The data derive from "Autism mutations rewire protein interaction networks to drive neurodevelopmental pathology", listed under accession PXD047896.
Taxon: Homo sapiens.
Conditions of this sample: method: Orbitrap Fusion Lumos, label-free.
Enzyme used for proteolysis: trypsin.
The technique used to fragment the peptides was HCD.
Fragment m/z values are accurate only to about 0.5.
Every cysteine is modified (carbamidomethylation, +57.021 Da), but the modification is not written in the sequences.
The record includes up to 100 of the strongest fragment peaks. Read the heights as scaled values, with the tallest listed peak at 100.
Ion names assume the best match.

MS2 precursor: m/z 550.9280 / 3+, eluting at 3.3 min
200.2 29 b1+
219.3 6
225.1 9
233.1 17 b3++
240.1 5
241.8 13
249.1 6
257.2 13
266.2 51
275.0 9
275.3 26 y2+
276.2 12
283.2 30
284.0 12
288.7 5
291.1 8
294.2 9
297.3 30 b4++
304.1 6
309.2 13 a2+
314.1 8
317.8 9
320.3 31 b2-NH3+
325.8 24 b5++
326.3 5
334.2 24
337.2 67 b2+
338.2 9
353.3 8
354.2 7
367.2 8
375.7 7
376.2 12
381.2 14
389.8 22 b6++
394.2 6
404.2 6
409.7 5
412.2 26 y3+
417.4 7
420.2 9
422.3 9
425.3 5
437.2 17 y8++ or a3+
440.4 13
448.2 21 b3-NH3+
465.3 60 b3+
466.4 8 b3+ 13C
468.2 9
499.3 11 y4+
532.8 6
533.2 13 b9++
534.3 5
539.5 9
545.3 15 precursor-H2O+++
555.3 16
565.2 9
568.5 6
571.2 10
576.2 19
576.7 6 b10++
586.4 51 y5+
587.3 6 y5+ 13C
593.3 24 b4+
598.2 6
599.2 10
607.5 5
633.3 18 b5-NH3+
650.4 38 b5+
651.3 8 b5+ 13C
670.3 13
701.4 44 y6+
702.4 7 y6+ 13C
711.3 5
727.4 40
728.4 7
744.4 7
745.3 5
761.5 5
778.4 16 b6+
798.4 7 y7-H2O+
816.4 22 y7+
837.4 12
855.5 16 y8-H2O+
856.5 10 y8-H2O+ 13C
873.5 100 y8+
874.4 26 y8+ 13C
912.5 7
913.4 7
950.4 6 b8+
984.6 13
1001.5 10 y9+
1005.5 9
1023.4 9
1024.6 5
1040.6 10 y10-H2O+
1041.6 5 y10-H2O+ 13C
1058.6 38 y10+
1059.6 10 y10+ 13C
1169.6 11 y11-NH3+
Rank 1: (carb)-RHQQGQGDDSSHKK (90%)
Mods: carbamylation on the N-terminus
Formula: C64H103N27O25
Precursor mass error: +0.2 ppm
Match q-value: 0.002
Protein match: Dual specificity tyrosine-phosphorylation-regulated kinase 1A (DYRK1A, Q13627)
Protein positions: 118-131
Neutral mass: 1649.762 Da
Order not fixed by the main ion series: none